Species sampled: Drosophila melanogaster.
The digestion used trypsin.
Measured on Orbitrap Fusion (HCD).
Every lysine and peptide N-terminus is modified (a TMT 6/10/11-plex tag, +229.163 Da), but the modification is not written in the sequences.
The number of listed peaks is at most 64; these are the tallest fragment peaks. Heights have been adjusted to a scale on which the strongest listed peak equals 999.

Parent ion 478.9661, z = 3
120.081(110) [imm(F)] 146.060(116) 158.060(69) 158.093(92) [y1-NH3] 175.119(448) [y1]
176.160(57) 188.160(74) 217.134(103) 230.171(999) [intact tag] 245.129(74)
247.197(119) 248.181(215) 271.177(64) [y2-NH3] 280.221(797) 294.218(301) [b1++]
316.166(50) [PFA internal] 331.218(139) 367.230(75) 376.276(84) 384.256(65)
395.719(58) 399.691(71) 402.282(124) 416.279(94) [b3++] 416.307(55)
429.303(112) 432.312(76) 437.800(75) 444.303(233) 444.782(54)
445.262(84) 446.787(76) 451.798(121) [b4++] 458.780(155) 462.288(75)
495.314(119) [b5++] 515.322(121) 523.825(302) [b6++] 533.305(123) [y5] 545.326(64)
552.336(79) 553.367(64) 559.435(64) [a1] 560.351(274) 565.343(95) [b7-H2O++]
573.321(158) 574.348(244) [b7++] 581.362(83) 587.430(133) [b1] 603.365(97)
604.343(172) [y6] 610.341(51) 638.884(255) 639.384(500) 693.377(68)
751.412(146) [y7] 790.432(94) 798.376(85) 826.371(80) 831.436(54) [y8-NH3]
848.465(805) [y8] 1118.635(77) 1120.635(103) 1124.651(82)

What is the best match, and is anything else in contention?
KPFASGTIR (confidence 0.99)

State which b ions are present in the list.
b1, b3, b4, b5, b6 and b7.

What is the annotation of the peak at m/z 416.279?
Ion: b3++. m/z: 416.279. Corresponds to the first 3 residues (KPF), charge 2+.

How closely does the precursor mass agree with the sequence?
The m/z should be 478.9660 in theory, so the error is +0.3 ppm.

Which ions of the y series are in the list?
y1, y5, y6, y7 and y8.